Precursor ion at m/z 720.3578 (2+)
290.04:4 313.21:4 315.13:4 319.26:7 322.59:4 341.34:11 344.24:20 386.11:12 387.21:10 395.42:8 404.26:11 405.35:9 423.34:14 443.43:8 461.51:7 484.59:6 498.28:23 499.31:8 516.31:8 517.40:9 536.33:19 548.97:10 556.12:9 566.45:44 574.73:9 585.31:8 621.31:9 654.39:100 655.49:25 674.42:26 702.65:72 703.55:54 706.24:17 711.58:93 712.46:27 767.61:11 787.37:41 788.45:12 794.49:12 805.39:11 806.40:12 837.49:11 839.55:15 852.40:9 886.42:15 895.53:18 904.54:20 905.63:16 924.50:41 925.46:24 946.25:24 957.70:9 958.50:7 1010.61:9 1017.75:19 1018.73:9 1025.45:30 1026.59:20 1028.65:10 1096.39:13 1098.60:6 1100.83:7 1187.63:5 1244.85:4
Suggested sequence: (+26)-LGFATSSDVIEM(ox)K
Match probability: 80%
Ion assignments:
344.24 → b3
423.34 → y3
498.28 → b5-H2O
499.31 → b5-H2O isotope
516.31 → b5
536.33 → y4
548.97 → y10 2+
585.31 → b6-H2O
711.58 → p-H2O 2+
787.37 → b8-H2O
788.45 → b8-H2O isotope
805.39 → b8
837.49 → y7
886.42 → b9-H2O
904.54 → b9
924.50 → y8
925.46 → y8 isotope
1025.45 → y9
1026.59 → y9 isotope

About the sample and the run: The biological source of the sample is Homo sapiens. Conditions of this sample: strain: MCF-7; material: cells; extract: immunoprecipitate, in-gel trypsin digest. Digestion of the proteins employed trypsin. Expect fragment mass errors of up to 0.5 m/z.